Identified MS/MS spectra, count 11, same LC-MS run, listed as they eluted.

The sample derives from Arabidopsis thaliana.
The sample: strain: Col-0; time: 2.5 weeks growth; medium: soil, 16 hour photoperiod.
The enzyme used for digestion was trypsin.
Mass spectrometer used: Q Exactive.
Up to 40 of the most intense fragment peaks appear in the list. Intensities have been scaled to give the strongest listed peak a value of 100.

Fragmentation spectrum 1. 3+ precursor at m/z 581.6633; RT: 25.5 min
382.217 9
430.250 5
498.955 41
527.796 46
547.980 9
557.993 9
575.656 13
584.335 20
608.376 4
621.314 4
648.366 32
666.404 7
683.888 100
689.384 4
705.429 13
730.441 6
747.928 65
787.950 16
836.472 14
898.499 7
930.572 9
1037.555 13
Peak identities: 683.888 y(13)++, 747.928 y(14)++, 527.796 y(10)++, 498.955 y(14)+++, 648.366 y(12)++, 584.335 y(11)++, 1037.555 y(10)-NH3, 575.656 prec-H2O+++, 547.980 y(15)+++, 430.250 b(4)-H2O
Putative IDs:
* TFKAQIPVNATSPGRR | 0.90
Elemental formula: C76H127N25O22
Share of listed intensity explained: 77%
From protein: Probable plastid-lipid-associated protein 10, chloroplastic (PAP10, Q8W4F1)

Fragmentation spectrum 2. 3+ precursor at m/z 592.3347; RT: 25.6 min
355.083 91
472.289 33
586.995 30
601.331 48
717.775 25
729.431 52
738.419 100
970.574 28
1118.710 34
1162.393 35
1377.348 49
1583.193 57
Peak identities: 738.419 y(13)++, 729.431 y(6), 601.331 y(5), 472.289 y(4), 970.574 y(8)
Putative IDs:
* GNKGTTFVLQKETVPR | 0.90
Elemental formula: C78H131N23O24
Share of listed intensity explained: 45%

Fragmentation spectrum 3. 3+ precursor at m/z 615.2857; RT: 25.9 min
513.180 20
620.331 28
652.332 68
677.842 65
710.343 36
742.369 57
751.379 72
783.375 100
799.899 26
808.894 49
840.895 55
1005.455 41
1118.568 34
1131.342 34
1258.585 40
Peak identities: 783.375 y(14)++, 751.379 y(14)-CH4SO++, 652.332 y(12)++, 840.895 y(15)++, 808.894 y(15)-CH4SO++, 1005.455 y(9), 620.331 y(12)-CH4SO++
Putative IDs:
* YDFDGKLAM(ox)SM(ox)TAHPK | 0.90
Elemental formula: C80H122N20O26S2
Share of listed intensity explained: 57%

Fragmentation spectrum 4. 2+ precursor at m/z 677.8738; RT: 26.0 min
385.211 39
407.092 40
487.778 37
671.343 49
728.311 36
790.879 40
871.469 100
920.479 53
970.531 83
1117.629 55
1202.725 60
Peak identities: 871.469 y(8), 970.531 y(9), 671.343 y(6), 385.211 b(4)
Putative IDs:
* SPTVVTVQPSSPR | 0.90
Elemental formula: C58H99N17O20
Share of listed intensity explained: 46%

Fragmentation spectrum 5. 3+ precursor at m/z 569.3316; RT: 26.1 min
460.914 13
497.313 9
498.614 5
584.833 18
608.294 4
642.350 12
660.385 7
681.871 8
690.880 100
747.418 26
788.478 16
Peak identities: 690.880 y(12)++, 747.418 y(13)++, 584.833 y(10)++, 788.478 y(6), 642.350 y(11)++, 497.313 y(4), 681.871 y(12)-H2O++, 660.385 y(5), 498.614 y(13)+++
Putative IDs:
* VLLPDGSHVKYPKPR | 0.99
Elemental formula: C79H128N22O20
Share of listed intensity explained: 92%

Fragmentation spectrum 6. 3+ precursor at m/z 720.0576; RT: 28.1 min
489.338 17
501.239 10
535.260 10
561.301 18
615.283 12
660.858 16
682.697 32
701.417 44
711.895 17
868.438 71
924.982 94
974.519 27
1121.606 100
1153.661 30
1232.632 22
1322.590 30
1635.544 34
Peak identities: 1121.606 y(10), 924.982 y(17)++, 868.438 y(16)++, 701.417 y(6), 974.519 y(18)++, 1232.632 y(11)-NH3, 561.301 y(10)++, 489.338 y(4), 660.858 y(12)++
Putative IDs:
* IPVISNVDAQPHADPDTIKK | 0.90
Elemental formula: C95H156N26O31
Share of listed intensity explained: 70%

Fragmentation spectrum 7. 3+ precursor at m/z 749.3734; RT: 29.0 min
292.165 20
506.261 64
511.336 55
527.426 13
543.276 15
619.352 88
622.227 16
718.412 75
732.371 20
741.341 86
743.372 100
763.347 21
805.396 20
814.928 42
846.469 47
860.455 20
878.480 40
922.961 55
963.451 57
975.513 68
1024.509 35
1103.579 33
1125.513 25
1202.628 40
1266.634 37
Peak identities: 743.372 prec-H2O+++, 619.352 y(6), 718.412 y(7), 975.513 y(9), 506.261 y(5), 963.451 b(9)-NH3, 922.961 y(16)++, 846.469 y(8), 814.928 y(14)++, 1266.634 y(11), 1103.579 y(10), 1125.513 b(10)-H2O, 292.165 int(YK), 805.396 b(14)-H2O++, 543.276 y(10)-H2O++
Putative IDs:
* QATTSEYKAYQEQVLSNSAK | 0.90
Elemental formula: C96H152N26O36
Share of listed intensity explained: 68%

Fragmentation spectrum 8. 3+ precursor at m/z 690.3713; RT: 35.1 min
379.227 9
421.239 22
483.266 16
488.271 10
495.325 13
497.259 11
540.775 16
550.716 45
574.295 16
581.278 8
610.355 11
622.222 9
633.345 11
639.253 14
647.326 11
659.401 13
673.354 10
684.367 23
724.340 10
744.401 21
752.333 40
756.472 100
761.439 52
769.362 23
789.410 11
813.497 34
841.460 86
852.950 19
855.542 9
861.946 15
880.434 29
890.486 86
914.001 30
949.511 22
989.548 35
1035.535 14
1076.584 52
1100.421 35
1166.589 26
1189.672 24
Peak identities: 890.486 y(8), 761.439 y(7), 1076.584 y(10), 752.333 b(8), 989.548 y(9), 914.001 y(17)++, 880.434 b(9), 1189.672 y(11), 684.367 prec-H2O+++, 949.511 y(18)++, 744.401 y(7)-NH3, 540.775 b(11)++, 861.946 b(17)++, 639.253 b(7), 633.345 y(18)+++, 497.259 b(10)++, 724.340 a(8), 622.222 b(7)-NH3
Putative IDs:
* GNAGSHDLKLSVETLEALSK | 0.99
Elemental formula: C88H149N25O32
Share of listed intensity explained: 48%

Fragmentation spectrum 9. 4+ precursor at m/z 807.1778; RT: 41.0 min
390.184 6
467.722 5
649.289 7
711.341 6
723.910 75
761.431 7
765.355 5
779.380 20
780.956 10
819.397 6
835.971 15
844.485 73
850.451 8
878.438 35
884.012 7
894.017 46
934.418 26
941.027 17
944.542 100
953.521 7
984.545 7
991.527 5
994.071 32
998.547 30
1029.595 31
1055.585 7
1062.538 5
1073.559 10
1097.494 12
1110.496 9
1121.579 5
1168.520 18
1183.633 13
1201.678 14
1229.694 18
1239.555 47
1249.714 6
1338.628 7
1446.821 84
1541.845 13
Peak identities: 944.542 y(17)++, 1446.821 y(13), 723.910 y(13)++, 844.485 y(15)++, 1239.555 b(11), 894.017 y(16)++, 994.071 y(18)++, 1029.595 y(19)++, 934.418 b(8), 1168.520 b(10), 835.971 y(15)-NH3++, 1097.494 b(9), 1338.628 b(12), 649.289 b(5), 711.341 b(13)-H2O++, 819.397 b(7)
Putative IDs:
* FKEEDGIDYAAVTVQLPGGERVPFLFTVK | 0.90
Elemental formula: C150H229N35O44
Share of listed intensity explained: 69%

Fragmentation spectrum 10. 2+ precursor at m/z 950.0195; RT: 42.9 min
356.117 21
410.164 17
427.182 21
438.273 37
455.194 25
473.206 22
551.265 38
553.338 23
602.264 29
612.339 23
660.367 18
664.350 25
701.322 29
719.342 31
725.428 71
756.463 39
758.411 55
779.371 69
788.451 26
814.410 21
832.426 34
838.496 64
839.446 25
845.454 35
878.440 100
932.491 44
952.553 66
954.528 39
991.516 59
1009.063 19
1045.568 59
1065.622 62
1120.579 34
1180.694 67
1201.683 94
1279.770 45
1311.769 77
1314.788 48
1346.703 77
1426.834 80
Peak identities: 1426.834 y(13), 1346.703 b(14), 1180.694 y(11), 1279.770 y(12), 954.528 y(9), 438.273 y(4)-H2O, 832.426 b(9), 719.342 b(8), 602.264 b(7)-H2O, 701.322 b(8)-H2O, 455.194 b(6)-H2O, 553.338 y(5), 473.206 b(6), 814.410 b(9)-H2O, 356.117 b(5)-H2O
Putative IDs:
* GDGGSVFVLIKEGSPLLNP | 0.90
Elemental formula: C86H139N21O27
Share of listed intensity explained: 33%

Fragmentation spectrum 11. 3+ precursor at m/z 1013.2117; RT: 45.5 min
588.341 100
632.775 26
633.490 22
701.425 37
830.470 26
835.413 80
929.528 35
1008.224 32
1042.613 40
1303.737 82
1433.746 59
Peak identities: 588.341 y(5), 1303.737 y(11), 835.413 b(7), 1042.613 y(9), 701.425 y(6), 929.528 y(8), 830.470 y(7)
Putative IDs:
* VSPWHDIPLTLGDGVFNFIVEIPKESK | 0.90
Elemental formula: C143H217N33O40
Share of listed intensity explained: 74%